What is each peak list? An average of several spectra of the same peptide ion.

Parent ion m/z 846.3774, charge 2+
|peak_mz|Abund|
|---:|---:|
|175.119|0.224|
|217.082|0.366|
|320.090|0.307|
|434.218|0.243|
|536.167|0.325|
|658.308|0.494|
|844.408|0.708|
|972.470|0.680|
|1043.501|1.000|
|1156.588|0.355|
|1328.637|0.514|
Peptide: SEM[Oxidation]GDLAQSVSHMQR - 99%
Monoisotopic mass: 1690.7403 Da
Matched intensity: 100%
Backbone bonds with an ion: 9 of 14
Organism: Escherichia coli
Residues whose order the peaks leave open: S1-E2, G4-D5, S9-V10, S11-H12, M13-Q14
Annotated peaks:
175.119,y1
217.082,b2
320.090,internal-M[Oxidation]GD
434.218,y3
536.167,b5
658.308,y5
844.408,y7
972.470,y8
1043.501,y9
1156.588,y10
1328.637,y12

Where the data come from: Organism of origin: Escherichia coli. The data were collected using HCD fragmentation.